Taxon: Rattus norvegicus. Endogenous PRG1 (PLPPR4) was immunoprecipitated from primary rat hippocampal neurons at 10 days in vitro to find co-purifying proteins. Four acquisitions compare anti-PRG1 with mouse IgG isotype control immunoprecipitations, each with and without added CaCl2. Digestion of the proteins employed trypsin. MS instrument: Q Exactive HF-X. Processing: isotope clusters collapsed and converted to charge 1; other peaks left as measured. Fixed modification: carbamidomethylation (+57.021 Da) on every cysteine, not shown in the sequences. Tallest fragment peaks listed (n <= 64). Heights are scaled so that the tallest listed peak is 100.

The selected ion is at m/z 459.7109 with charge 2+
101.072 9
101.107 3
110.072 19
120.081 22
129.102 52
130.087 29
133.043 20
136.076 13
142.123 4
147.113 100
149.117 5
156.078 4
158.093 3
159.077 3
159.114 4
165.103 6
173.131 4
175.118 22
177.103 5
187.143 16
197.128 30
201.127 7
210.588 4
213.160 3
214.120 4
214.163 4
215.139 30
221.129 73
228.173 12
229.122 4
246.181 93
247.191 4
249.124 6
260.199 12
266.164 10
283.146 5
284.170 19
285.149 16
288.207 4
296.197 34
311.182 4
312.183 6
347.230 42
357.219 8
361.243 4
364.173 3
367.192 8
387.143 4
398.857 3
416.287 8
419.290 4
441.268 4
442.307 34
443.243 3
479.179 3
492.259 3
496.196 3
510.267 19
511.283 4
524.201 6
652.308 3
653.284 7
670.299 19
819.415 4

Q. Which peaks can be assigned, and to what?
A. 147.11 -> y_1 +K; 284.17 -> y_2 +H; 510.27 -> y_4 +PE; 670.30 -> y_5 +C; 249.12 -> b_2 +TF; 129.10 -> y_1-H2O; 130.09 -> y_1-NH3; 266.16 -> y_2-H2O; 492.26 -> y_4-H2O; 221.13 -> a_2; 101.11 -> immonium K; 110.07 -> immonium H; 120.08 -> immonium F; 133.04 -> immonium C(cam)

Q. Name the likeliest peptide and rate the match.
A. TFCPEHK, 0.85

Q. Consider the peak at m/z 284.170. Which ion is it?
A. The peak at m/z 284.170 is assigned to y_2, which represents the last 2 residues (HK), charge 1+.

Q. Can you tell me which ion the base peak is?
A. m/z 147.113 = y_1; the last residue (K), charge 1+.